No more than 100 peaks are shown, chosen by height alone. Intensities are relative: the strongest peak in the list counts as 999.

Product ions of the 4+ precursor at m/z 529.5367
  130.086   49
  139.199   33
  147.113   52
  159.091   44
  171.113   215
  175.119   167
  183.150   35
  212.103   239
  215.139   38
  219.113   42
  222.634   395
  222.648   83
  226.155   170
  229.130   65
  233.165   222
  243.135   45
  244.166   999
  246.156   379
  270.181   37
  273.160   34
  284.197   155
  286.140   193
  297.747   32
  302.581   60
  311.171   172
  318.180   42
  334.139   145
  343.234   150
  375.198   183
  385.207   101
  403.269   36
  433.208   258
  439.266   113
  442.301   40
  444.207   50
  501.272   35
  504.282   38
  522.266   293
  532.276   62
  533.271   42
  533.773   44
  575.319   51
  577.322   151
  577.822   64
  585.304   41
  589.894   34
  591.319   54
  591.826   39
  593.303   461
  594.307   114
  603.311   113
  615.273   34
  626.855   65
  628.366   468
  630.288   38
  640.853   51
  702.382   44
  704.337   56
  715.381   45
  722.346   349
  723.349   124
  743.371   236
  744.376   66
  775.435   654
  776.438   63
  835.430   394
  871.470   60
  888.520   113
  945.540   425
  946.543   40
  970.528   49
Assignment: KAEDWLKPNVVLEAFEAR [very high, 99%]
Calculated mass: 2114.1160 Da
Precursor mass error: +0.8 ppm
Matched intensity: 36%
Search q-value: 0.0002
Protein match: Acyl-coenzyme A oxidase (KK1_013466, A0A151TJD3)
Residues: 474-491
Residues the ladder does not order: K1-D4, P8-V10
Annotation:
175.12,y1
246.16,y2
375.20,y3
522.27,y4
593.30,y5
722.35,y6
835.43,y7
444.21,b4
630.29,b5
743.37,b6
871.47,b7
591.32,b10++
640.85,b11++
229.13,y2-NH3
704.34,y6-H2O
311.17,b3-H2O
533.27,b9-NH3++
715.38,a6
439.27,int(KPNV)
159.09,immonium W
533.77,b9-NH3++ 13C
591.83,b10++ 13C
594.31,y5 13C
723.35,y6 13C
744.38,b6 13C

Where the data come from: In terms of species, the sample is from Cajanus cajan. Sample conditions: material: leaf. Protease used: trypsin. For these measurements the instrument was Q Exactive HF.